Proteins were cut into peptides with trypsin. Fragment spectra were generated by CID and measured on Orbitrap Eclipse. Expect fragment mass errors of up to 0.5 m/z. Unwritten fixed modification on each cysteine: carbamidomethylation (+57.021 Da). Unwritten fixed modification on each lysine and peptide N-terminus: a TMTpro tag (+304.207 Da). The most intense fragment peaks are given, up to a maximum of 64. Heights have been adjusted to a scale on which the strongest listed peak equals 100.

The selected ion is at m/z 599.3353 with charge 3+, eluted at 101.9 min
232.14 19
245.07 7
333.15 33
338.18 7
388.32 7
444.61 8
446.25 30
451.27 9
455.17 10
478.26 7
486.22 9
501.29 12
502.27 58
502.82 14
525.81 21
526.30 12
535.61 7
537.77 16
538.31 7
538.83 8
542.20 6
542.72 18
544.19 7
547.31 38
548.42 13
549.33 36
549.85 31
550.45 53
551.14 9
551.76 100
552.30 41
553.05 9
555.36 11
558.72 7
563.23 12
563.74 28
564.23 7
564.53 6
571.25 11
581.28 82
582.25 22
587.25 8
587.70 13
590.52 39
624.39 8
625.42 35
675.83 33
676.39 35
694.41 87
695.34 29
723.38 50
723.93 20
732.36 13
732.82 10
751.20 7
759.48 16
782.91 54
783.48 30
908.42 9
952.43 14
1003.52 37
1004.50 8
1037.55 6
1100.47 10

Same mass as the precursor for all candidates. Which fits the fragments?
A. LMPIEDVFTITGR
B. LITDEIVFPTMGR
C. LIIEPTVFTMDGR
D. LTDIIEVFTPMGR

A. Match counts for b and y ions: 12 for A, 1 for B, 2 for C and 2 for D.

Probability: 99%
Identified fragments:
y2: 232.14
y3: 333.15
y4: 446.25
y5: 547.31
y6: 694.41
y8: 908.42
y8^2+: 455.17
y9: 1037.55
y11^2+: 624.39
b2: 549.33
b4: 759.48
b6: 1003.52
b6^2+: 502.27
b7^2+: 551.76
b8^2+: 625.42
b9^2+: 675.83
b10^2+: 732.36
b11^2+: 782.91
y7-H2O^2+: 388.32
b10-H2O^2+: 723.38
y5 isotope: 548.42
y6 isotope: 695.34
b6 isotope: 1004.50